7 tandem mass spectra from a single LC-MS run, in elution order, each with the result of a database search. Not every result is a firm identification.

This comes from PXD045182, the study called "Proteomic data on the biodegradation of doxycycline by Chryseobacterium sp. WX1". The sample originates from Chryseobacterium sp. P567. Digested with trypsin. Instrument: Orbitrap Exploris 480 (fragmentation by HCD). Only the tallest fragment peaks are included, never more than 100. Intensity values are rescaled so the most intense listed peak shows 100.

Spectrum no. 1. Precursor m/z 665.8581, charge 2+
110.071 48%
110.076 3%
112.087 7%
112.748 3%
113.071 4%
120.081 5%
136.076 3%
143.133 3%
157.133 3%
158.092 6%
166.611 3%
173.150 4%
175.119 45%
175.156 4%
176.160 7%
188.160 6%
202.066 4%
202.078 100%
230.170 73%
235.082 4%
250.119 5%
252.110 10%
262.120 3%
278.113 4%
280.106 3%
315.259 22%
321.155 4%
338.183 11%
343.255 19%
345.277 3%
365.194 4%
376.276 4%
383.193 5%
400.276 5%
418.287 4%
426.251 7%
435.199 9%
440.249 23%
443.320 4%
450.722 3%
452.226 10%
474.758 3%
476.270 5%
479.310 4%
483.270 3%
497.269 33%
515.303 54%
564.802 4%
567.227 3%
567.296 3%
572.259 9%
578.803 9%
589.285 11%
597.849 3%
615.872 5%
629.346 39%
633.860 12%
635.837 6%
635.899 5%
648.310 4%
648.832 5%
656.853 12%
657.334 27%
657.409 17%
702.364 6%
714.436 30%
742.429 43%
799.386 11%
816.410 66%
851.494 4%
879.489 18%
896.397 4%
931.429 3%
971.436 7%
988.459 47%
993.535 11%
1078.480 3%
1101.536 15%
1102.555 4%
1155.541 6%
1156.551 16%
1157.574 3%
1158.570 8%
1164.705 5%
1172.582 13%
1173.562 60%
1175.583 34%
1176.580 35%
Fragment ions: 175.12 -> y1+; 338.18 -> y2+; 452.23 -> y3+; 589.29 -> y4+; 702.36 -> y5+; 816.41 -> y6+; 988.46 -> y8+; 343.26 -> b1+; 400.28 -> b2+; 515.30 -> b3+; 629.35 -> b4+; 742.43 -> b5+; 879.49 -> b6+; 440.25 -> b6++; 993.54 -> b7+; 497.27 -> b7++; 578.80 -> b8++; 158.09 -> y1-NH3+; 321.16 -> y2-NH3+; 435.20 -> y3-NH3+; 572.26 -> y4-NH3+; 799.39 -> y6-NH3+; 971.44 -> y8-NH3+; 315.26 -> a1+; 714.44 -> a5+; 851.49 -> a6+; 656.85 -> p-H2O++; 250.12 -> int(NY-CO); 252.11 -> int(HN); 278.11 -> int(NY); 365.19 -> int(NIH); 110.07 -> imm. H; 112.09 -> imm. R-NH3; 136.08 -> imm. Y; 230.17 -> cleaved tag
Proposed peptides:
#1 (tmt)-IGDNIHNYR 99%
Error: +1.8 ppm

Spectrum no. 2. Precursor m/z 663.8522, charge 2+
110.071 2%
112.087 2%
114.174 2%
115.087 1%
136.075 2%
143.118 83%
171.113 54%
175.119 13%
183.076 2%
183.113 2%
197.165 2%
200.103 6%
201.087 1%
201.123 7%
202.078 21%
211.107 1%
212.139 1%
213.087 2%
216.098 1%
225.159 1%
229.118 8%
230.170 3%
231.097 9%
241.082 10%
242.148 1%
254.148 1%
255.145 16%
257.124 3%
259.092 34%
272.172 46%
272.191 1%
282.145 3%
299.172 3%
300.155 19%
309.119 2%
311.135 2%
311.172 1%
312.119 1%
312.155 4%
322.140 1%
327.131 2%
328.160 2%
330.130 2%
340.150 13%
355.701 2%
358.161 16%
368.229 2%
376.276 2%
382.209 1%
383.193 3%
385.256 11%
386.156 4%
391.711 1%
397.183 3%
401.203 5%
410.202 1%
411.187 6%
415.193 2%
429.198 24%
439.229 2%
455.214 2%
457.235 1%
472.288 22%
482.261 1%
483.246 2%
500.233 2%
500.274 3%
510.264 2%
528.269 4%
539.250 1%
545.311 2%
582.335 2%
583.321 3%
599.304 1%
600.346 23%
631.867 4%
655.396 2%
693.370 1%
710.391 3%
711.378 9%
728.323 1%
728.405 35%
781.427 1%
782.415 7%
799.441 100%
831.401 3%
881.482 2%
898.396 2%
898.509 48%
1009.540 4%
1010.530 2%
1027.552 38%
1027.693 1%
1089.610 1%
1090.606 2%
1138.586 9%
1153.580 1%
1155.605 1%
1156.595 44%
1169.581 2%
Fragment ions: 175.12 -> y1+; 272.17 -> y2+; 385.26 -> y3+; 472.29 -> y4+; 600.35 -> y5+; 728.41 -> y6+; 799.44 -> y7+; 898.51 -> y8+; 1027.55 -> y9+; 1156.60 -> y10+; 171.11 -> b2+; 300.16 -> b3+; 429.20 -> b4+; 528.27 -> b5+; 599.30 -> b6+; 255.15 -> y2-NH3+; 368.23 -> y3-NH3+; 582.34 -> y5-H2O+; 583.32 -> y5-NH3+; 710.39 -> y6-H2O+; 711.38 -> y6-NH3+; 355.70 -> y6-H2O++; 781.43 -> y7-H2O+; 782.42 -> y7-NH3+; 391.71 -> y7-NH3++; 881.48 -> y8-NH3+; 1009.54 -> y9-H2O+; 1010.53 -> y9-NH3+; 1138.59 -> y10-H2O+; 282.15 -> b3-H2O+; 411.19 -> b4-H2O+; 143.12 -> a2+; 401.20 -> a4+; 500.27 -> a5+; 183.11 -> int(SL-H2O); 200.10 -> int(AQ); 201.12 -> int(SL); 211.11 -> int(VE-H2O); 216.10 -> int(QS); 229.12 -> int(VE); 231.10 -> int(EE-CO); 241.08 -> int(EE-H2O); 257.12 -> int(QQ); 259.09 -> int(EE); 299.17 -> int(VAQ); 328.16 -> int(AQQ); 340.15 -> int(VEE-H2O); 358.16 -> int(VEE); 415.19 -> int(AQQS); 112.09 -> imm. R-NH3
Proposed peptides:
#1 AVEEVAQQSLPR 99%
Error: -3.1 ppm

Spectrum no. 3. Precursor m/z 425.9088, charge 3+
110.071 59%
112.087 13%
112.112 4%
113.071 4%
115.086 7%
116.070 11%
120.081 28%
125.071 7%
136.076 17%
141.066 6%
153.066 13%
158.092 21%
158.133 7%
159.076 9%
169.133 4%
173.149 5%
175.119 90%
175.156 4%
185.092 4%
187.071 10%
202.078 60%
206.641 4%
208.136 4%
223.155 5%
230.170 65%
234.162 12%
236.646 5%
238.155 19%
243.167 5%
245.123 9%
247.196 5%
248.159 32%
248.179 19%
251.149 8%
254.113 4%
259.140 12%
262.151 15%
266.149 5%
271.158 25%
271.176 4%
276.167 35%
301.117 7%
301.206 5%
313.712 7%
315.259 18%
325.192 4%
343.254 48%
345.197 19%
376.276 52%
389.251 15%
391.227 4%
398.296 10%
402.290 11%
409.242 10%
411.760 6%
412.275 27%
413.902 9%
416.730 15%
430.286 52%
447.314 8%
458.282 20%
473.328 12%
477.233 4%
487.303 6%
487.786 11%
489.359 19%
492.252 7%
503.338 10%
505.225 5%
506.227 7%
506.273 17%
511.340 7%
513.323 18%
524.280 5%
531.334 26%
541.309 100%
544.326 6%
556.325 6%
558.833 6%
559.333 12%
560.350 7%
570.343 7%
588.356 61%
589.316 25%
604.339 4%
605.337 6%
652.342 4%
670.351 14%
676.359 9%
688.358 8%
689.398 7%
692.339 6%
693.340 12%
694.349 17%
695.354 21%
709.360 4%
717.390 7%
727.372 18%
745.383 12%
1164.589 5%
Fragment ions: 175.12 -> y1+; 276.17 -> y2+; 389.25 -> y3+; 236.65 -> y4++; 688.36 -> y6+; 745.38 -> y7+; 343.25 -> b1+; 430.29 -> b2+; 531.33 -> b3+; 588.36 -> b4+; 717.39 -> b5+; 158.09 -> y1-NH3+; 259.14 -> y2-NH3+; 541.31 -> y5-H2O+; 271.16 -> y5-H2O++; 670.35 -> y6-H2O+; 727.37 -> y7-H2O+; 412.28 -> b2-H2O+; 513.32 -> b3-H2O+; 570.34 -> b4-H2O+; 315.26 -> a1+; 402.29 -> a2+; 503.34 -> a3+; 689.40 -> a5+; 141.07 -> int(TG-H2O); 159.08 -> int(TG); 187.07 -> int(GE); 112.09 -> imm. R-NH3; 230.17 -> cleaved tag
Proposed peptides:
#1 (tmt)-LSTGEST(-h2o)ITR 60%
#2 (tmt)-LSTGES(-h2o)TITR 30%
The doubt is over which residue is modified.

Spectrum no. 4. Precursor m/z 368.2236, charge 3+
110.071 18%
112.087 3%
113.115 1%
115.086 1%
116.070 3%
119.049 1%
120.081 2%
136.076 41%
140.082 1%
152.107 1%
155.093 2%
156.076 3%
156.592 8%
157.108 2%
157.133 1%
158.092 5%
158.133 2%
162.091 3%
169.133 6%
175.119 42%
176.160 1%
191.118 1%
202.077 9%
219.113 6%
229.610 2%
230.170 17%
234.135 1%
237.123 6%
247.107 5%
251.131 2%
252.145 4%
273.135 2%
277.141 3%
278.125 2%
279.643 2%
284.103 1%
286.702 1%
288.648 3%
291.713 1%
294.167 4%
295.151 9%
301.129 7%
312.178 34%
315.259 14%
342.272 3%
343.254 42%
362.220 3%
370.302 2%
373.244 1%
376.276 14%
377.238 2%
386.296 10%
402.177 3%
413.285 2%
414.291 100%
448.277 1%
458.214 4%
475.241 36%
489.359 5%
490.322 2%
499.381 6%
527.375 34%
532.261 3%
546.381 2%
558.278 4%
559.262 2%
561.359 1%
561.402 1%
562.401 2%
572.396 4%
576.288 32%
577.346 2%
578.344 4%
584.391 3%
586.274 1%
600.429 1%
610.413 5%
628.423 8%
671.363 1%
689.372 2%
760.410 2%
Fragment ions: 175.12 -> y1+; 312.18 -> y2+; 156.59 -> y2++; 475.24 -> y3+; 576.29 -> y4+; 288.65 -> y4++; 689.37 -> y5+; 760.41 -> y6+; 343.25 -> b1+; 414.29 -> b2+; 527.38 -> b3+; 628.42 -> b4+; 157.11 -> y1-H2O+; 158.09 -> y1-NH3+; 294.17 -> y2-H2O+; 295.15 -> y2-NH3+; 458.21 -> y3-NH3+; 229.61 -> y3-NH3++; 558.28 -> y4-H2O+; 559.26 -> y4-NH3+; 279.64 -> y4-H2O++; 671.36 -> y5-H2O+; 610.41 -> b4-H2O+; 315.26 -> a1+; 386.30 -> a2+; 499.38 -> a3+; 600.43 -> a4+; 362.22 -> p-H2O+++; 273.14 -> int(YH-CO); 301.13 -> int(YH); 402.18 -> int(TYH); 110.07 -> imm. H; 112.09 -> imm. R-NH3; 136.08 -> imm. Y; 230.17 -> cleaved tag
Proposed peptides:
#1 (tmt)-IALTYHR 99%
Error: -0.7 ppm

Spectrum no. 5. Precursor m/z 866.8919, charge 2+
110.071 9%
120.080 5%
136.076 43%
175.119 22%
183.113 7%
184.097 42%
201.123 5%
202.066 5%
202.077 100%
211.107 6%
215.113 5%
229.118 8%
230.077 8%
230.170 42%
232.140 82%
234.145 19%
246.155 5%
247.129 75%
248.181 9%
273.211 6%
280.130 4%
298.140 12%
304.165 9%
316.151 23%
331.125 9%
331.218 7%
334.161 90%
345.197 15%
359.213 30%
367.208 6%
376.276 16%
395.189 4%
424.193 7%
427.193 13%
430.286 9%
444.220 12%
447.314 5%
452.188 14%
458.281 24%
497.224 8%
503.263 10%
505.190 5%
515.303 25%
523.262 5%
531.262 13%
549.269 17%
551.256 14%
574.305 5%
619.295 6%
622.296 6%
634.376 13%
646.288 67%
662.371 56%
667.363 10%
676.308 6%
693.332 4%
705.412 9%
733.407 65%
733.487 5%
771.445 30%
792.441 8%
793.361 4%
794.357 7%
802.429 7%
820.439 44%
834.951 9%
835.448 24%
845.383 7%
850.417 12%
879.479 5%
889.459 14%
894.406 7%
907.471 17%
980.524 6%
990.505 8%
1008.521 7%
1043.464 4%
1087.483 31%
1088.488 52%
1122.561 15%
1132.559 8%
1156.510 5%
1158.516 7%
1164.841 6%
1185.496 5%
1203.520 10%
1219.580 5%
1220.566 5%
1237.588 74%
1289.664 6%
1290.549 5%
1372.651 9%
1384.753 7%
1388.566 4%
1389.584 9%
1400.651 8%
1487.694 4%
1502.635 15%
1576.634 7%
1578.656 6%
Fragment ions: 175.12 -> y1+; 232.14 -> y2+; 444.22 -> y4+; 676.31 -> y6+; 1087.48 -> y9+; 1388.57 -> y12+; 345.20 -> b1+; 531.26 -> b3+; 646.29 -> b4+; 793.36 -> b5+; 894.41 -> b6+; 1158.52 -> b8+; 215.11 -> y2-NH3+; 427.19 -> y4-NH3+; 1185.50 -> y10-NH3+; 503.26 -> a3+; 120.08 -> imm. F; 136.08 -> imm. Y; 230.17 -> cleaved tag
Proposed peptides:
#1 (tmt)-DGEN(deam)FTYTMPDGR 99%
Error: +4.6 ppm

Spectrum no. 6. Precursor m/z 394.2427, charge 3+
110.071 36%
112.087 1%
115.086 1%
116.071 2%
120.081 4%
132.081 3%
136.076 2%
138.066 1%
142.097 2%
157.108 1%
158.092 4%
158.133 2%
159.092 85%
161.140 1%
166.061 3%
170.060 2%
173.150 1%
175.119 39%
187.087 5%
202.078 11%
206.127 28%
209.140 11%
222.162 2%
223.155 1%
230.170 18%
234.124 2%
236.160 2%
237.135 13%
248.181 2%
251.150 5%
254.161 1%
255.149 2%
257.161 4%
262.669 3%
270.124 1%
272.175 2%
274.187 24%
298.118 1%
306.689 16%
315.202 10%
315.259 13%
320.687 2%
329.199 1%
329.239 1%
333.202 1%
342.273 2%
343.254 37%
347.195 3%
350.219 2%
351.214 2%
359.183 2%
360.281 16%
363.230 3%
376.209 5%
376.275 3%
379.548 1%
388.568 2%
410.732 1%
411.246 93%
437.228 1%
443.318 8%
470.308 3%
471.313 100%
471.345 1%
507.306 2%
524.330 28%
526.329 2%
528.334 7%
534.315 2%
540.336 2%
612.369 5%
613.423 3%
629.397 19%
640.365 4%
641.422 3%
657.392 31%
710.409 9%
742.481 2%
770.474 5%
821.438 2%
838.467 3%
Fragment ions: 175.12 -> y1+; 274.19 -> y2+; 411.25 -> y3+; 206.13 -> y3++; 524.33 -> y4+; 262.67 -> y4++; 710.41 -> y5+; 838.47 -> y6+; 343.25 -> b1+; 471.31 -> b2+; 657.39 -> b3+; 770.47 -> b4+; 157.11 -> y1-H2O+; 158.09 -> y1-NH3+; 257.16 -> y2-NH3+; 507.31 -> y4-NH3+; 347.20 -> y5-NH3++; 821.44 -> y6-NH3+; 640.37 -> b3-NH3+; 315.26 -> a1+; 443.32 -> a2+; 629.40 -> a3+; 742.48 -> a4+; 388.57 -> p-NH3+++; 209.14 -> int(HV-CO); 223.16 -> int(IH-CO); 237.14 -> int(HV); 251.15 -> int(IH); 350.22 -> int(IHV); 437.23 -> int(WIH); 110.07 -> imm. H; 112.09 -> imm. R-NH3; 159.09 -> imm. W; 230.17 -> cleaved tag
Proposed peptides:
#1 (tmt)-IQWIHVR 99%
Error: -1.4 ppm

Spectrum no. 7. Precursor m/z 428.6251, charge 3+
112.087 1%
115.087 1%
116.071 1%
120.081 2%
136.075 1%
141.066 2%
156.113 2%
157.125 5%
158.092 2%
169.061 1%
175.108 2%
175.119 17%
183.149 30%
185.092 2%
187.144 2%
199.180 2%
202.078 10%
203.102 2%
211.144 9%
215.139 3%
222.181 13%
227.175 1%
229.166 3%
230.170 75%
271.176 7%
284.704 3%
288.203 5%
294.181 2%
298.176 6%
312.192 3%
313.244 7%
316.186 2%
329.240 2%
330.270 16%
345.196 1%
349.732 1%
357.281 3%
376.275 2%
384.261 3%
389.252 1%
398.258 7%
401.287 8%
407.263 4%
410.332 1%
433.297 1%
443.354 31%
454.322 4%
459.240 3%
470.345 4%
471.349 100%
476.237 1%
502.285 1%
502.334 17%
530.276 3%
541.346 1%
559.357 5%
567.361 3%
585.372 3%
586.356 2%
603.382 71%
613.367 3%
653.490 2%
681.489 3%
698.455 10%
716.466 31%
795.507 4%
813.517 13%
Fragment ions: 175.12 -> y1+; 288.20 -> y2+; 401.29 -> y3+; 502.33 -> y4+; 603.38 -> y5+; 716.47 -> y6+; 813.52 -> y7+; 407.26 -> y7++; 471.35 -> b2+; 284.70 -> b3++; 681.49 -> b4+; 158.09 -> y1-NH3+; 271.18 -> y2-NH3+; 384.26 -> y3-NH3+; 585.37 -> y5-H2O+; 586.36 -> y5-NH3+; 698.46 -> y6-H2O+; 349.73 -> y6-H2O++; 795.51 -> y7-H2O+; 398.26 -> y7-H2O++; 454.32 -> b2-NH3+; 227.18 -> b2-H2O++; 330.27 -> a1+; 443.35 -> a2+; 653.49 -> a4+; 175.11 -> int(TT-CO); 183.15 -> int(LP-CO); 185.09 -> int(TT-H2O); 187.14 -> int(LT-CO); 203.10 -> int(TT); 211.14 -> int(LP); 215.14 -> int(LT); 294.18 -> int(PLT-H2O); 298.18 -> int(LTT-H2O); 312.19 -> int(PLT); 316.19 -> int(LTT); 112.09 -> imm. R-NH3; 230.17 -> cleaved tag
Proposed peptides:
#1 K(tmt)LPLTTLLR 95%
Error: -0.4 ppm